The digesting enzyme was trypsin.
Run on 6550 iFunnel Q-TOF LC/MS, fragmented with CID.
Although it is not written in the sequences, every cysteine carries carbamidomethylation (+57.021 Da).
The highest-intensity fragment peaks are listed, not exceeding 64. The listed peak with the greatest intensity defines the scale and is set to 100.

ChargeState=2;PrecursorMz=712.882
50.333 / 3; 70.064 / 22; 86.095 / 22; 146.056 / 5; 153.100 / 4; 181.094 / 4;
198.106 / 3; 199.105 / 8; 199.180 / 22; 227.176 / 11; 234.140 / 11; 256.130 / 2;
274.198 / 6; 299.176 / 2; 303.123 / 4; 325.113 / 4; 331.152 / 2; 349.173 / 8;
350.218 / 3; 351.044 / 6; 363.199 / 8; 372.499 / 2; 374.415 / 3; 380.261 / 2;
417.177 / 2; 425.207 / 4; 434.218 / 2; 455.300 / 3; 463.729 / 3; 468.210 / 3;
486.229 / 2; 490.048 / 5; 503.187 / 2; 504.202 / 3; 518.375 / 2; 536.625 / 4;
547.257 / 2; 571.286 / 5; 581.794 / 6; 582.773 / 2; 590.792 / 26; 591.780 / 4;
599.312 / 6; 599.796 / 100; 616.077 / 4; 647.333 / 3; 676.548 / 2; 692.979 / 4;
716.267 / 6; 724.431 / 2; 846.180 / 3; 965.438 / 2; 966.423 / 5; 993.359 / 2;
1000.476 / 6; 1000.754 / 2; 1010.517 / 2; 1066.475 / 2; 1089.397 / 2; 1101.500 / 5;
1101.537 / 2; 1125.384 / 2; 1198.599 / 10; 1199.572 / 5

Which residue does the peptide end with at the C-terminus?
The residue is lysine (K).

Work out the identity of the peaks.
349.17 [y3]; 486.23 [y4]; 599.31 [y5]; 1000.48 [y9]; 1101.54 [y10]; 1198.60 [y11]; 599.80 [y11^2]; 227.18 [b2]; 463.73 [y8-NH3^2]; 590.79 [y11-H2O^2]; 647.33 [y12-H2O^2]; 199.18 [a2]; 256.13 [internal PTG]; 350.22 [internal VLH]; 70.06 [immonium P]; 86.10 [immonium L/I]

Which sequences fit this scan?
LLPTGNMVLHDSK
Confidence: very strong